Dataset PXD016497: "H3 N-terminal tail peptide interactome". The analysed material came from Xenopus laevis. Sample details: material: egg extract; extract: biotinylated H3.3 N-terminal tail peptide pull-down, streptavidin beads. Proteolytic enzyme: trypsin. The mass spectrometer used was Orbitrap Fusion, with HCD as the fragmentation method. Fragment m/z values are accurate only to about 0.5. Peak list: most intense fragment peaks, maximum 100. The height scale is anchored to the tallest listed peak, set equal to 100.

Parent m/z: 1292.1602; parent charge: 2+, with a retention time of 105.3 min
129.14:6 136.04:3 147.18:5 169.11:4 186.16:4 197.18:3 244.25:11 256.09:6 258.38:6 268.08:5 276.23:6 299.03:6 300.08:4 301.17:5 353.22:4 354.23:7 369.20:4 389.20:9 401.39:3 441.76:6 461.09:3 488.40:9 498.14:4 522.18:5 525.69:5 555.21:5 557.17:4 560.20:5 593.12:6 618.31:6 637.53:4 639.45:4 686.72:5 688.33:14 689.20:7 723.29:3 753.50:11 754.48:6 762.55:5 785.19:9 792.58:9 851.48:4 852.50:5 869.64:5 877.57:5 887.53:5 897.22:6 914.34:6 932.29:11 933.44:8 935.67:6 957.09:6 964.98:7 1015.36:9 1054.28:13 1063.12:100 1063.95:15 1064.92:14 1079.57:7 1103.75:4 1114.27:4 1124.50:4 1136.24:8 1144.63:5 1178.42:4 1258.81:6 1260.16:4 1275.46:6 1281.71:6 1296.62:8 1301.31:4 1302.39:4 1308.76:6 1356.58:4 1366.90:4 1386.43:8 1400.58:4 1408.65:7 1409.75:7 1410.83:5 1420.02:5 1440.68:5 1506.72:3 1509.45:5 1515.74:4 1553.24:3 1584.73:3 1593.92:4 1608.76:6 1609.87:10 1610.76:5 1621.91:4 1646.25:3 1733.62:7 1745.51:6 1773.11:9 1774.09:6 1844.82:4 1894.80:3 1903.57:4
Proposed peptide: VGESSPPSAYTVTDLVEYSIVIEK
Reliability: 90%
Molecular formula: C116H183N25O41
Matched intensity: 14%
Cleavages seen: 10 of 23
Fragment assignments:
136.04  immonium Y
147.18  y1
268.08  b3-H2O
276.23  y2
389.20  y3
488.40  y4
557.17  b6
688.33  y6
689.20  y6 iso1
723.29  b8-H2O
851.48  y7
1079.57  y9
1408.65  y12
1409.75  y12 iso1
1608.76  y14